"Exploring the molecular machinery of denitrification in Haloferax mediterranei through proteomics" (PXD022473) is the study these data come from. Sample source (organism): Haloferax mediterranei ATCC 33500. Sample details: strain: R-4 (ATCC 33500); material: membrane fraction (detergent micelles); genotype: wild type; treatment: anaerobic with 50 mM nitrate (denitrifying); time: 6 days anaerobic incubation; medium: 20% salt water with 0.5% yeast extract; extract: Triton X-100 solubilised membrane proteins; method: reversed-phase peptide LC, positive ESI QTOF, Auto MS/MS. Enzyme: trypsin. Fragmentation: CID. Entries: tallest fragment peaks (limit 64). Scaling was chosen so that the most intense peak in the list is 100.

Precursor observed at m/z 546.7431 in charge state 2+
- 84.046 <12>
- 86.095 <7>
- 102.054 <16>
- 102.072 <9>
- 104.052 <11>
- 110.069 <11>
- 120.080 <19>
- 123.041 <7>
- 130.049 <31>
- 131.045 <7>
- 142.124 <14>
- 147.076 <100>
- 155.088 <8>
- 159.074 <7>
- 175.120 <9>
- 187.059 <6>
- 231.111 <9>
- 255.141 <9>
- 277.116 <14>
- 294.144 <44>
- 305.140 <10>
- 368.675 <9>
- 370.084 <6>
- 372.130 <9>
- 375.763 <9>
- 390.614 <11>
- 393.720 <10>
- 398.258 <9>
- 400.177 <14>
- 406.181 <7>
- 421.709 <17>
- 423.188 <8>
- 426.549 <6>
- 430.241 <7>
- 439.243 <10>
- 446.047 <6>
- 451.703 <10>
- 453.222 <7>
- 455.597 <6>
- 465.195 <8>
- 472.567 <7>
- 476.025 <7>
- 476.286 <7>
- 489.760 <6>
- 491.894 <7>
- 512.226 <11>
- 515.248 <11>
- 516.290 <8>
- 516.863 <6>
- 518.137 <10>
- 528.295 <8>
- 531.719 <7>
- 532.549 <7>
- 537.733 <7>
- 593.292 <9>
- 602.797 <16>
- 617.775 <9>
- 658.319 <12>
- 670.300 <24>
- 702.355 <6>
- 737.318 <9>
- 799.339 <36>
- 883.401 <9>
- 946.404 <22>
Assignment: SM(ox)HQGIEFQ
Chance of being right: 95%
Calculated monoisotopic mass: 1091.4706 Da; Precursor mass error: +1.0 ppm; Explained intensity: 49%; Bond coverage: 5 of 8; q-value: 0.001; From protein: PHA granule-associated protein PhaP (phaP, I3R9Z2); Position in protein: 25-33; Protein's organism: Haloferax mediterranei; Precursor neutral mass: 1091.472 Da; Specificity: one end was not made by the enzyme; Stretches of unproven order: S1-H3, G5-I6
Peak identities:
mz,ion
86.095,immonium L/I
102.054,immonium E
104.052,immonium M
110.069,immonium H
120.080,immonium F
130.049,y1-NH3
147.076,y1
277.116,y2-NH3
294.144,y2
372.130,b3
400.177,b7²⁺
423.188,y3
465.195,b8-NH3²⁺
537.733,precursor-H2O²⁺
593.292,y5
670.300,b6
799.339,b7
946.404,b8